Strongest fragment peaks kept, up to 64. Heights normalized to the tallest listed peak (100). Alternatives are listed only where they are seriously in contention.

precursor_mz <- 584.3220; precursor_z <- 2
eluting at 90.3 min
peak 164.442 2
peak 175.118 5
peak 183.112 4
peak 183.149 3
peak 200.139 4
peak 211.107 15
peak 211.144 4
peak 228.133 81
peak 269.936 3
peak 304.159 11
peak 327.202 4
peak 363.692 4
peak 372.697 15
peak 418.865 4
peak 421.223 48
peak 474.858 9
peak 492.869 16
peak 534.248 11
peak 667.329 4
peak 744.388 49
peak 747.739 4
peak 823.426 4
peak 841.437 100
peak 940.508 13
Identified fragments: 175.118 = y1 | 304.159 = y2 | 534.248 = y4 | 744.388 = y6 | 372.697 = y6 2+ | 841.437 = y7 | 421.223 = y7 2+ | 940.508 = y8 | 228.133 = b2 | 327.202 = b3 | 363.692 = y6-H2O 2+ | 823.426 = y7-H2O | 211.107 = b2-NH3 | 200.139 = a2 | 183.149 = internal-PL-CO | 211.144 = internal-PL | 667.329 = internal-PPLTEE
Peptide: INVPPLTEER [0.99]
Monoisotopic mass: 1166.6295 Da
Bond coverage: 6 of 9
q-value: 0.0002

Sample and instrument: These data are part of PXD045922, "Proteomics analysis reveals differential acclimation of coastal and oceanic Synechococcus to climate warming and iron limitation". Recorded for this sample: organism: Synechococcus sp; material: cells; medium: Aquil synthetic seawater. The protease used was trypsin. Run on Q Exactive.